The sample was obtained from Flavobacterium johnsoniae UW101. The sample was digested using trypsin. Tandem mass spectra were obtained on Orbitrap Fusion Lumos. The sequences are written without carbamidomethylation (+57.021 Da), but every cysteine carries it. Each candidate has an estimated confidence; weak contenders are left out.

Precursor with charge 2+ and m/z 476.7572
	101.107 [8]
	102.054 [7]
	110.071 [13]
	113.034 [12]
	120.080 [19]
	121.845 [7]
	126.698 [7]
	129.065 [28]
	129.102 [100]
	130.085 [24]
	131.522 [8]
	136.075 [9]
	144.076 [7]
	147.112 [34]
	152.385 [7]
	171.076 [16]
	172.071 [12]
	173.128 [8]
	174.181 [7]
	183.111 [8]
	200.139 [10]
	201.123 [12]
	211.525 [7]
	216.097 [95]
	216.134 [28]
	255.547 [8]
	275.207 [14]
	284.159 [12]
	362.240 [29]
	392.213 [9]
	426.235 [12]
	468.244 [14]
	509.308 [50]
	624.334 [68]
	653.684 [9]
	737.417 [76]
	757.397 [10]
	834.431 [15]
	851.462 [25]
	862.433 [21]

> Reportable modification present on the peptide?
None to report.

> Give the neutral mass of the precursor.
951.500 Da, where the mass equals 2 times (m/z − 1.00728).

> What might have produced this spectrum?
TNLDFSKK
Probability: 99%
Close rivals: none

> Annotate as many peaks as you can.
  147.11 y1
  275.21 y2
  362.24 y3
  509.31 y4
  624.33 y5
  737.42 y6
  851.46 y7
  426.24 y7(2+)
  216.10 b2
  129.10 y1-18
  130.09 y1-17
  834.43 y7-17
  468.24 precursor-17(2+)
  216.13 int SK
  101.11 immonium K
  120.08 immonium F

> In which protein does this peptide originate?
TonB-dependent receptor, plug (Fjoh_1490, A5FJU2), residues 467 to 474; the same sequence is also encoded elsewhere (other genes: 1).

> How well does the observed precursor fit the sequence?
By calculation the m/z is 476.7585, which means an error of -2.8 ppm.

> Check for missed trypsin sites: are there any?
The sequence shows 1: after K7.

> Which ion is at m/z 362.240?
The m/z 362.240 peak is y3, meaning the last 3 residues (SKK), charge 1+.